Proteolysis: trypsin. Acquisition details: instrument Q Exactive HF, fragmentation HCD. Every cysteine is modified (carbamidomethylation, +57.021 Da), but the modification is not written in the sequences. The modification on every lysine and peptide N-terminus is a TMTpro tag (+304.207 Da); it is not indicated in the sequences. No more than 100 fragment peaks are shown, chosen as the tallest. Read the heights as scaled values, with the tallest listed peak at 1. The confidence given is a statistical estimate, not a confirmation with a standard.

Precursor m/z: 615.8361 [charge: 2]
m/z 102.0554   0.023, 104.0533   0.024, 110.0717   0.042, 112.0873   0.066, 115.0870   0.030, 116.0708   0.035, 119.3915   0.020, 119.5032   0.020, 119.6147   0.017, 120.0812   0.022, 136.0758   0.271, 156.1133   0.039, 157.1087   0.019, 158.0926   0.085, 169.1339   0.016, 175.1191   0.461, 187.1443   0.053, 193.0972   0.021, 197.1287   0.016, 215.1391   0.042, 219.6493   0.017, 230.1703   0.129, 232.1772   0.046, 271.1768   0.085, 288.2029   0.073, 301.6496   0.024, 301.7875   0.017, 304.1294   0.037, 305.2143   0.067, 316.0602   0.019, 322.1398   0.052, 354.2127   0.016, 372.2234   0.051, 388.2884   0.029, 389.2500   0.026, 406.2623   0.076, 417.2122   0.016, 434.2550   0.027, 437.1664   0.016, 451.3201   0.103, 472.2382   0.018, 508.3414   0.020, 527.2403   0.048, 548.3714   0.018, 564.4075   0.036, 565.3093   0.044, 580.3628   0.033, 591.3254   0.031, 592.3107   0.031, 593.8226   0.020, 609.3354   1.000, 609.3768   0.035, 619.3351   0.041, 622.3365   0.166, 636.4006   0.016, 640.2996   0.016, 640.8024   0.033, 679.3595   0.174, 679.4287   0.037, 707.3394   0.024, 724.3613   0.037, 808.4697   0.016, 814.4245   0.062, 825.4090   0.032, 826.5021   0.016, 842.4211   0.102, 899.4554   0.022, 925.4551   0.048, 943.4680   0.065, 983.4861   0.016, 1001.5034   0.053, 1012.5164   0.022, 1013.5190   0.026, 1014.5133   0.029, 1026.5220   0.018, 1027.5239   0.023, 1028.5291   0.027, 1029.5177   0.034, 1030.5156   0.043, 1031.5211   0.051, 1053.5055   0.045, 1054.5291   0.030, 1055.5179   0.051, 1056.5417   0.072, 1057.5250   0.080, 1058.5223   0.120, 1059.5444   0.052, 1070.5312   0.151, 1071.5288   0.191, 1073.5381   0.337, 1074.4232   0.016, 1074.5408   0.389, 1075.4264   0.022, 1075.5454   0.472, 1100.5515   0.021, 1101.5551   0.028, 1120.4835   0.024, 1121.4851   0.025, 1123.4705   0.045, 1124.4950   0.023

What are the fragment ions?
* 112.0873 = imm(R-NH3)
* 136.0758 = imm(Y)
* 157.1087 = y1-H2O
* 158.0926 = y1-NH3
* 175.1191 = y1
* 187.1443 = int. TL-CO
* 197.1287 = int. TL-H2O
* 215.1391 = int. TL
* 271.1768 = y2-NH3
* 288.2029 = y2
* 304.1294 = int. GYT-H2O
* 305.2143 = intact tag
* 322.1398 = int. GYT
* 372.2234 = y3-NH3
* 389.2500 = y3
* 406.2623 = b1
* 437.1664 = int. TDGY
* 591.3254 = y5-H2O
* 592.3107 = y5-NH3
* 609.3354 = y5
* 622.3365 = b3
* 679.3595 = b4
* 707.3394 = y6-NH3
* 724.3613 = y6
* 814.4245 = a5
* 825.4090 = y7
* 842.4211 = b5
* 925.4551 = b6-H2O
* 943.4680 = b6

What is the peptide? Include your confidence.
TTDGYTLR
Posterior probability: 99%

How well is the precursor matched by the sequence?
Since the calculated m/z is 615.8361, the error works out to 0.0 ppm.